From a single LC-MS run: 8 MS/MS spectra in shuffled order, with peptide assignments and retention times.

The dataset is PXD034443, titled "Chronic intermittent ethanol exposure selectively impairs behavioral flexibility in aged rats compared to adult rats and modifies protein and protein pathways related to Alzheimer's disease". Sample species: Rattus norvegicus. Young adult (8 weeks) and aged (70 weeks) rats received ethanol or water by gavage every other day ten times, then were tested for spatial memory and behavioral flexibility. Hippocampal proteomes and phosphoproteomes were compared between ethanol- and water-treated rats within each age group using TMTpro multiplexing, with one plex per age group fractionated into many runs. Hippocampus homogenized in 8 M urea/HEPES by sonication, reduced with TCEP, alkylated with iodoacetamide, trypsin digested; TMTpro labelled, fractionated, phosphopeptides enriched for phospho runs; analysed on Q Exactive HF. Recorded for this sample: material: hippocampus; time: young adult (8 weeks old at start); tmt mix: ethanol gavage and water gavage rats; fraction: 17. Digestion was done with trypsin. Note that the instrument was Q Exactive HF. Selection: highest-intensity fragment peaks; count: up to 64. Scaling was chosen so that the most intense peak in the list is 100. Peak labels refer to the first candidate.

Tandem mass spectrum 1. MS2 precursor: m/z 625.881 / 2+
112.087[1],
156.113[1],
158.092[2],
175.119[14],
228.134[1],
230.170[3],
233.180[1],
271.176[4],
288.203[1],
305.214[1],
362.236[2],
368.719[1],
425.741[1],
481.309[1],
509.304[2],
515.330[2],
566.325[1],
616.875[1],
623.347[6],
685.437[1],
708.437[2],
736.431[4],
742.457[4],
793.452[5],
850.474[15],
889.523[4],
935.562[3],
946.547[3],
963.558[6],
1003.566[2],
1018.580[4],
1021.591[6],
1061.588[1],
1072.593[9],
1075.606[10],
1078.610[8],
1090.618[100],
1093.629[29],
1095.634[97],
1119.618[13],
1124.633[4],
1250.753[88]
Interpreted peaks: 175.119 -> y1 +R | 288.203 -> y2 +L | 515.330 -> y5 +GGI | 685.437 -> y7 +GI | 742.457 -> y8 +G | 889.523 -> y9 +F | 362.236 -> b1 +[TMTpro]-G | 509.304 -> b2 +F | 566.325 -> b3 +G | 623.347 -> b4 +G | 736.431 -> b5 +I | 793.452 -> b6 +G | 850.474 -> b7 +G | 963.558 -> b8 +I | 158.092 -> y1-17 | 271.176 -> y2-17 | 481.309 -> a2 | 708.437 -> a5 | 935.562 -> a8 | 616.875 -> p-18^2 | 1250.753 -> p | 112.087 -> imm R-17 | 305.214 -> cleaved tag
Possible identities:
1. [TMTpro]-GFGGIGGILR	99%
Elution time: 74.6 minutes

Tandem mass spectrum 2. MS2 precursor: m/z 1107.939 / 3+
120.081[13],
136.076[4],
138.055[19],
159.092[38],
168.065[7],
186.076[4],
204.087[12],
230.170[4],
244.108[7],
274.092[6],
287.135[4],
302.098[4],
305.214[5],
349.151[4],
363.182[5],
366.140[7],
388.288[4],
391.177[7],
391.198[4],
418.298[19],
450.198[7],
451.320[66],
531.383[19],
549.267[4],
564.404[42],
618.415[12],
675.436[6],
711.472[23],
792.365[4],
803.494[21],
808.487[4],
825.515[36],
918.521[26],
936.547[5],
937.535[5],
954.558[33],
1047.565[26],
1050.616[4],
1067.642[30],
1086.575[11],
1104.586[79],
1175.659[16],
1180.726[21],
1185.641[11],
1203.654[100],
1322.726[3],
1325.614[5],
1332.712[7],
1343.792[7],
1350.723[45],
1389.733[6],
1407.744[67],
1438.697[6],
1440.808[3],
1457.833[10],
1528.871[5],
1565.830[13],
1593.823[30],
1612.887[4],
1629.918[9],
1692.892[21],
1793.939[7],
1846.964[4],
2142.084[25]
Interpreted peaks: 451.320 -> y1 +K[TMTpro] | 564.404 -> y2 +I | 711.472 -> y3 +F | 825.515 -> y4 +N | 954.558 -> y5 +E | 1067.642 -> y6 +L | 1180.726 -> y7 +L | 1343.792 -> y8 +Y | 1457.833 -> y9 +N | 1528.871 -> y10 +A | 1629.918 -> y11 +T | 418.298 -> b1 +[TMTpro]-I | 531.383 -> b2 +L | 618.415 -> b3 +S | 675.436 -> b4 +G | 803.494 -> b5 +Q | 918.521 -> b6 +D | 1047.565 -> b7 +E | 1104.586 -> b8 +G | 1203.654 -> b9 +V | 1350.723 -> b10 +F | 1407.744 -> b11 +G | 1593.823 -> b12 +W | 1692.892 -> b13 +V | 1793.939 -> b14 +T | 2142.084 -> b17 +ANY | 808.487 -> y4-17 | 936.547 -> y5-18 | 937.535 -> y5-17 | 1050.616 -> y6-17 | 1440.808 -> y9-17 | 1612.887 -> y11-17 | 1086.575 -> b8-18 | 1185.641 -> b9-18 | 1332.712 -> b10-18 | 1389.733 -> b11-18 | 1846.964 -> b15-18 | 1175.659 -> a9 | 1322.726 -> a10 | 1565.830 -> a12 | 244.108 -> int GW | 287.135 -> int TAN | 302.098 -> int DEG | 349.151 -> int ANY | 391.177 -> int FGW | 391.198 -> int NYL | 450.198 -> int TANY | 120.081 -> imm F | 136.076 -> imm Y | 159.092 -> imm W | 305.214 -> cleaved tag
Possible identities:
1. [TMTpro]-ILSGQDEGVFGWVTANYLLENFIK[TMTpro]	99%
Elution time: 107.1 minutes

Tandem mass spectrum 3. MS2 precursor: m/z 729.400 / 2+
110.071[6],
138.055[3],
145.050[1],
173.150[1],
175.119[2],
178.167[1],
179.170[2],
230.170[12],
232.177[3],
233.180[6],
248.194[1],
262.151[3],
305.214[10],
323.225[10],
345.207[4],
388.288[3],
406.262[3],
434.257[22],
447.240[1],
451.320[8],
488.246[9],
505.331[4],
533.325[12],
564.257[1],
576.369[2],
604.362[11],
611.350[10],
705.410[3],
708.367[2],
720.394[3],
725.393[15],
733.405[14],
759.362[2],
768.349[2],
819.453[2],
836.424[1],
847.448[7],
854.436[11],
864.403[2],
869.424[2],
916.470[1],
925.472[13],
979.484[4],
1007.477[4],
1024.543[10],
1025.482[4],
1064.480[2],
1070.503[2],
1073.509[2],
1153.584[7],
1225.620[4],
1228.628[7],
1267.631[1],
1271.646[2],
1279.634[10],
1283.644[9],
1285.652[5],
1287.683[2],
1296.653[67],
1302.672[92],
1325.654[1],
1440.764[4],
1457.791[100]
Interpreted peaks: 451.320 -> y1 +K[TMTpro] | 611.350 -> y2 +C[Carbamidomethyl] | 725.393 -> y3 +N | 854.436 -> y4 +E | 925.472 -> y5 +A | 1024.543 -> y6 +V | 434.257 -> b1 +[TMTpro]-E | 533.325 -> b2 +V | 604.362 -> b3 +A | 733.405 -> b4 +E | 847.448 -> b5 +N | 1007.477 -> b6 +C[Carbamidomethyl] | 708.367 -> y3-17 | 836.424 -> y4-18 | 406.262 -> a1 | 505.331 -> a2 | 576.369 -> a3 | 705.410 -> a4 | 819.453 -> a5 | 979.484 -> a6 | 720.394 -> p-18^2 | 1457.791 -> p | 305.214 -> cleaved tag
Possible identities:
1. [TMTpro]-EVAENC[Carbamidomethyl]K[TMTpro]	99%
Elution time: 31.4 minutes

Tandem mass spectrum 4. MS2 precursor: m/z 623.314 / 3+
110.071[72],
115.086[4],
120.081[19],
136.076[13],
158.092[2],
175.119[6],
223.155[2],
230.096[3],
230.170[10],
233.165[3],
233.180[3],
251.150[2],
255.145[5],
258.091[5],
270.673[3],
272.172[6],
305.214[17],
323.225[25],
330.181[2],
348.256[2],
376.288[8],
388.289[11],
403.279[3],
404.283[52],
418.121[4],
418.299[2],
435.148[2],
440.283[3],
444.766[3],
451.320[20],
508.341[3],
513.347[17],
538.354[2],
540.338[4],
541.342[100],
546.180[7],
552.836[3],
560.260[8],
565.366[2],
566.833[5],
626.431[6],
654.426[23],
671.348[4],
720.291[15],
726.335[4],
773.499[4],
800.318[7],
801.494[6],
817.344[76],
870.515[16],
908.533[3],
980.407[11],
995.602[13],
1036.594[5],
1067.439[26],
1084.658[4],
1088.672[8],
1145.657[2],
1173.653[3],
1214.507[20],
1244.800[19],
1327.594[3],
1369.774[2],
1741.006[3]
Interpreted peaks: 175.119 -> y1 +R | 272.172 -> y2 +P | 560.260 -> y4 +C[Carbamidomethyl]Q | 720.291 -> y5 +C[Carbamidomethyl] | 817.344 -> y6 +P | 980.407 -> y7 +Y | 1067.439 -> y8 +S | 1214.507 -> y9 +F | 1327.594 -> y10 +L | 404.283 -> b1 +[TMTpro]-V | 541.342 -> b2 +H | 654.426 -> b3 +L | 801.494 -> b4 +F | 444.766 -> b5^2 +S | 158.092 -> y1-17 | 255.145 -> y2-17 | 800.318 -> y6-17 | 870.515 -> b5-18 | 376.288 -> a1 | 513.347 -> a2 | 626.431 -> a3 | 773.499 -> a4 | 223.155 -> int HL-28 | 230.096 -> int PC[Carbamidomethyl]-28 | 251.150 -> int HL | 258.091 -> int PC[Carbamidomethyl] | 418.121 -> int PC[Carbamidomethyl]C[Carbamidomethyl] | 546.180 -> int PC[Carbamidomethyl]C[Carbamidomethyl]Q | 110.071 -> imm H | 120.081 -> imm F | 136.076 -> imm Y | 305.214 -> cleaved tag
Possible identities:
1. [TMTpro]-VHLFSYPC[Carbamidomethyl]C[Carbamidomethyl]QPR	99%
Elution time: 52.7 minutes

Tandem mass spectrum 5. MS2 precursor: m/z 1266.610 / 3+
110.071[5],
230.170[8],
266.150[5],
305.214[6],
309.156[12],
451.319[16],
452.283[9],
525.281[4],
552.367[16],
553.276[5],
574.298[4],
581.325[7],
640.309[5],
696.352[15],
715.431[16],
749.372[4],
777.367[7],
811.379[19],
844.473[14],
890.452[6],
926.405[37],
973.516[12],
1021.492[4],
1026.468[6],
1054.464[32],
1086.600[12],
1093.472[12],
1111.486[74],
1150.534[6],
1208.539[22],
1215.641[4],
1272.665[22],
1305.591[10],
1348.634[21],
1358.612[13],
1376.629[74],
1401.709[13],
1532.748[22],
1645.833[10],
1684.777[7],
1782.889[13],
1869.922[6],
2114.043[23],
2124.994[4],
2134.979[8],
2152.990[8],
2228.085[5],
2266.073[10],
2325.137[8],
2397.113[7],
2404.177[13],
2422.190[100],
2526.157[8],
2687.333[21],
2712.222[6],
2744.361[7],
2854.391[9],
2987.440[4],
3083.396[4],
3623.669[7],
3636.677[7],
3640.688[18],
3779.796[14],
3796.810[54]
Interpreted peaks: 451.319 -> y1 +K[TMTpro] | 552.367 -> y2 +T | 715.431 -> y3 +Y | 844.473 -> y4 +E | 973.516 -> y5 +E | 1086.600 -> y6 +L | 1215.641 -> y7 +E | 1272.665 -> y8 +G | 1401.709 -> y9 +E | 1532.748 -> y10 +M | 1645.833 -> y11 +L | 1782.889 -> y12 +H | 1869.922 -> y13 +S | 2114.043 -> y15 +PF | 2228.085 -> y16 +N | 2325.137 -> y17 +P | 2422.190 -> y18 +P | 2687.333 -> y21 +PPA | 2744.361 -> y22 +G | 2987.440 -> y24 +DQ | 452.283 -> b1 +[TMTpro]-F | 581.325 -> b2 +E | 696.352 -> b3 +D | 811.379 -> b4 +D | 926.405 -> b5 +D | 1054.464 -> b6 +Q | 1111.486 -> b7 +G | 1208.539 -> b8 +P | 1305.591 -> b9 +P | 1376.629 -> b10 +A | 1684.777 -> b13 +PPN | 2152.990 -> b17 | 2266.073 -> b18 +L | 2397.113 -> b19 +M | 2526.157 -> b20 +E | 2712.222 -> b22 +GE | 3083.396 -> b25 +LEE | 2404.177 -> y18-18 | 2854.391 -> y23-18 | 1093.472 -> b7-18 | 1358.612 -> b10-18 | 2134.979 -> b17-18 | 1026.468 -> a6 | 1348.634 -> a10 | 2124.994 -> a17 | 266.150 -> int PPA | 309.156 -> int PPN | 553.276 -> int PPNPF | 574.298 -> int PPAPPN | 640.309 -> int PPNPFS | 110.071 -> imm H | 305.214 -> cleaved tag
Possible identities:
1. [TMTpro]-FEDDDQGPPAPPNPFSHLMEGELEEYTK[TMTpro]	99%
Elution time: 92.6 minutes

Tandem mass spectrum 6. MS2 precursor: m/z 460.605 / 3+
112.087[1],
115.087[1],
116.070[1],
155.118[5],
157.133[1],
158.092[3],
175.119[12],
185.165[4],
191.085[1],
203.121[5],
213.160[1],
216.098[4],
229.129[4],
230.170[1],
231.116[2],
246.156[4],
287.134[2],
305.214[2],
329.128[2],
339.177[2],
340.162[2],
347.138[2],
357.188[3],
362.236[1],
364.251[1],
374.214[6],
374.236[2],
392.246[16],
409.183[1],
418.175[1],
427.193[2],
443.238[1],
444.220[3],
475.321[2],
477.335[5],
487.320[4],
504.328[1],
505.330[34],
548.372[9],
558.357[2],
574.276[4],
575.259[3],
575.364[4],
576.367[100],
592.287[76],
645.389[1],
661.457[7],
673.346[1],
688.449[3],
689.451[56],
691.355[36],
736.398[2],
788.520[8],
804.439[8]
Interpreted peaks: 175.119 -> y1 +R | 246.156 -> y2 +A | 374.214 -> y3 +Q | 592.287 -> y5 +MS | 691.355 -> y6 +V | 804.439 -> y7 +L | 392.246 -> b1 +[TMTpro]-S | 505.330 -> b2 +L | 576.367 -> b3 +A | 689.451 -> b4 +L | 788.520 -> b5 +V | 158.092 -> y1-17 | 229.129 -> y2-17 | 357.188 -> y3-17 | 443.238 -> y4-18 | 444.220 -> y4-17 | 574.276 -> y5-18 | 575.259 -> y5-17 | 673.346 -> y6-18 | 487.320 -> b2-18 | 558.357 -> b3-18 | 364.251 -> a1 | 477.335 -> a2 | 548.372 -> a3 | 661.457 -> a4 | 185.165 -> int LV-28 | 203.121 -> int VM-28 | 213.160 -> int LV | 216.098 -> int SQ | 231.116 -> int VM | 287.134 -> int SQA | 329.128 -> int MSQ-18 | 347.138 -> int MSQ | 418.175 -> int MSQA | 112.087 -> imm R-17 | 305.214 -> cleaved tag
Possible identities:
1. [TMTpro]-SLALVMSQAR	99%
Elution time: 66.3 minutes

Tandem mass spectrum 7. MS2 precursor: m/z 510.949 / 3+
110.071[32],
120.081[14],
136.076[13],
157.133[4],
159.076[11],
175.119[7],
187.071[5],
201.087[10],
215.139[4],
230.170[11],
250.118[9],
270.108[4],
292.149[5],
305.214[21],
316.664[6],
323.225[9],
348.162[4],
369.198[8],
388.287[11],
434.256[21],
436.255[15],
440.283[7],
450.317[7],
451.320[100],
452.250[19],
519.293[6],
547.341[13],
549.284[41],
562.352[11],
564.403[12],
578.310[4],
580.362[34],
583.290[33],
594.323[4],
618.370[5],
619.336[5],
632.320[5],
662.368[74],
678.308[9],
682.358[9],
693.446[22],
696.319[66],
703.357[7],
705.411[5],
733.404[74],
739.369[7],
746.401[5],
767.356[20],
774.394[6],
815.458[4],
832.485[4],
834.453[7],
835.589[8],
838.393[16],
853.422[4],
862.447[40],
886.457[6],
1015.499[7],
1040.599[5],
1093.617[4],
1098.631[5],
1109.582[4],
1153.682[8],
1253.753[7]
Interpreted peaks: 451.320 -> y1 +K[TMTpro] | 580.362 -> y2 +E | 693.446 -> y3 +L | 434.256 -> b1 +[TMTpro]-E | 549.284 -> b2 +D | 696.319 -> b3 +M[Oxidation] | 767.356 -> b4 +A | 838.393 -> b5 +A | 562.352 -> y2-18 | 632.320 -> b3-64 | 678.308 -> b3-18 | 703.357 -> b4-64 | 774.394 -> b5-64 | 305.214 -> cleaved tag
Possible identities:
1. [TMTpro]-EDM[Oxidation]AALEK[TMTpro]	99%
Elution time: 55.6 minutes

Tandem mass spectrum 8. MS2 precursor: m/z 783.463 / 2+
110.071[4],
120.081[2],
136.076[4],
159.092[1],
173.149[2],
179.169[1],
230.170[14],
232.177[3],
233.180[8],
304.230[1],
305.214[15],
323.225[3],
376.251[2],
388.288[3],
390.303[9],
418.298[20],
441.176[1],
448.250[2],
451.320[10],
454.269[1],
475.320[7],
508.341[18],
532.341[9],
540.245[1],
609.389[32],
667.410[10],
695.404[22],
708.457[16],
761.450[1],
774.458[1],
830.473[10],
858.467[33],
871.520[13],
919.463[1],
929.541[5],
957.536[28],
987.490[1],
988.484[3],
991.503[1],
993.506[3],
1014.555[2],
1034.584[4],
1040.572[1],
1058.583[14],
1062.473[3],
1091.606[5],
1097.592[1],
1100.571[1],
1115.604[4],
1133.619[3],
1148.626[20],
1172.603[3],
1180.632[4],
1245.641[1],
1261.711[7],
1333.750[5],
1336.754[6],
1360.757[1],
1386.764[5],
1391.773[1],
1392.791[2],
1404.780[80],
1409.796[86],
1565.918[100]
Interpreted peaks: 451.320 -> y1 +K[TMTpro] | 508.341 -> y2 +G | 609.389 -> y3 +T | 708.457 -> y4 +V | 871.520 -> y5 +Y | 1034.584 -> y6 +Y | 1091.606 -> y7 +G | 1148.626 -> y8 +G | 418.298 -> b1 +[TMTpro]-L | 475.320 -> b2 +G | 532.341 -> b3 +G | 695.404 -> b4 +Y | 858.467 -> b5 +Y | 957.536 -> b6 +V | 1058.583 -> b7 +T | 1115.604 -> b8 +G | 1040.572 -> b7-18 | 1097.592 -> b8-18 | 390.303 -> a1 | 667.410 -> a4 | 830.473 -> a5 | 929.541 -> a6 | 774.458 -> p-18^2 | 1565.918 -> p | 441.176 -> int GGYY | 136.076 -> imm Y | 305.214 -> cleaved tag
Possible identities:
1. [TMTpro]-LGGYYVTGK[TMTpro]	99%
Elution time: 61.3 minutes